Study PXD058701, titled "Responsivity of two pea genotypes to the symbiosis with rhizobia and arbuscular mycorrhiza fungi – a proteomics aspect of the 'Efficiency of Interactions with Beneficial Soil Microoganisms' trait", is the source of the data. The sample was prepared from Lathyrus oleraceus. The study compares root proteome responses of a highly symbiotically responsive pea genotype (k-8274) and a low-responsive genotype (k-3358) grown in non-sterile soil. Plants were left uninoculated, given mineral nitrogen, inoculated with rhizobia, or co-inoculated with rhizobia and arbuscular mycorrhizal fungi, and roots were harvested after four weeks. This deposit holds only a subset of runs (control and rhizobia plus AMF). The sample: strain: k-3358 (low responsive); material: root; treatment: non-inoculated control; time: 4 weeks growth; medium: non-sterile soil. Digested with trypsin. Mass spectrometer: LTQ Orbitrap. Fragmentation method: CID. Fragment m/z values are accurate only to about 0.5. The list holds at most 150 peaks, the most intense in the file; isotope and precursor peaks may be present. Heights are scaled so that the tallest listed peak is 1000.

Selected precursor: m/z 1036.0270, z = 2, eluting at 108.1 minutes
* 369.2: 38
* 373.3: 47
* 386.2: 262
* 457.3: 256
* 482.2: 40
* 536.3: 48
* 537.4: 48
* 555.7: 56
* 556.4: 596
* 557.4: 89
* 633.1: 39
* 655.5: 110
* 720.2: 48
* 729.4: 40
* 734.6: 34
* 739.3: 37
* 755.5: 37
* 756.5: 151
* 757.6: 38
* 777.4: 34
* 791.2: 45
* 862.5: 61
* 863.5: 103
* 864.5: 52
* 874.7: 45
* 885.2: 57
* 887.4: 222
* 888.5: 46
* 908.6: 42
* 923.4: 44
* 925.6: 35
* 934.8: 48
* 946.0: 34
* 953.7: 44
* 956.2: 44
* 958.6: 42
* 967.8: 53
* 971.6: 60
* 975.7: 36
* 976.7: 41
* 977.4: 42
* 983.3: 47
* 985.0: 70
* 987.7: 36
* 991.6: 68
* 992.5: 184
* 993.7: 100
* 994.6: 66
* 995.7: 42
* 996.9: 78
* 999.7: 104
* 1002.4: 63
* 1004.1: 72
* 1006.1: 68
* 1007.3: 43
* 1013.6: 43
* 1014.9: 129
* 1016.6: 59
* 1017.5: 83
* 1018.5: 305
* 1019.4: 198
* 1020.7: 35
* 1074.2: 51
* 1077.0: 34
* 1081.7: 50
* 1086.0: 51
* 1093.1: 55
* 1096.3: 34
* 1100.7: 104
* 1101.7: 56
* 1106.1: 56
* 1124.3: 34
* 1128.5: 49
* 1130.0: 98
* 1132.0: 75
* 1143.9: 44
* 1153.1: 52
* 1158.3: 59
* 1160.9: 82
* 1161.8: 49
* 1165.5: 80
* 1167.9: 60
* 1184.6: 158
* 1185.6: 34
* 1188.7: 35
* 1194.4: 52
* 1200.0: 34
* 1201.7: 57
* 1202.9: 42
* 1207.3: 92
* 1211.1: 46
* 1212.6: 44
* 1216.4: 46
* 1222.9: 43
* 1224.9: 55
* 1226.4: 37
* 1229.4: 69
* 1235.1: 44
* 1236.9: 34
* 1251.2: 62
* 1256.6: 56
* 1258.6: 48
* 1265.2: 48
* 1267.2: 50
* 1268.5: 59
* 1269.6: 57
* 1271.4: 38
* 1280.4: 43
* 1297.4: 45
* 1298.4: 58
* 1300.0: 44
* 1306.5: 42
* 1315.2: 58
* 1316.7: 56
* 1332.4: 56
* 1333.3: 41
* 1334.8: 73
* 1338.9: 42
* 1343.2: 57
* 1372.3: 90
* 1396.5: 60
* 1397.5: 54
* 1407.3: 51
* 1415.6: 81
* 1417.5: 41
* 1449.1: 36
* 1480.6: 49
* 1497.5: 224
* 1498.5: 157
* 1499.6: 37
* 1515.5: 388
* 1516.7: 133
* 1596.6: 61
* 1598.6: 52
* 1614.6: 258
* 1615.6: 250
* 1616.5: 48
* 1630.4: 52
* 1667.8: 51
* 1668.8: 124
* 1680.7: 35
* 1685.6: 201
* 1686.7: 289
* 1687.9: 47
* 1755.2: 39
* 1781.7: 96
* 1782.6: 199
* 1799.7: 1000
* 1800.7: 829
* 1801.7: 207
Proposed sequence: AGELSAAELENVMTVVANPR
Est. probability: 95%
Calculated mass: 2070.0416 Da; Intensity explained: 39%; Cleavages seen: 9 of 19; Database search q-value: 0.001; From protein: Ribosomal 40S subunit protein S18A (KIW84_012655, A0A9D5GWX8); Residues whose order the peaks leave open: A1-E8, L9-E10, N11-V12, P19-R20
Matched peaks: 1799.7 (b18) | 1800.7 (b18 isotope) | 556.4 (y5) | 1515.5 (b15) | 386.2 (y3) | 1614.6 (b16) | 457.3 (y4) | 1615.6 (b16 isotope) | 887.4 (y8) | 1184.6 (b12) | 756.5 (y7) | 1516.7 (b15 isotope) | 1668.8 (b17-NH3) | 655.5 (y6) | 1100.7 (y10) | 557.4 (y5 isotope) | 971.6 (b10) | 1101.7 (y10 isotope) | 888.5 (y8 isotope) | 1212.6 (y11-NH3) | 729.4 (b8) | 757.6 (y7 isotope) | 1185.6 (b12 isotope)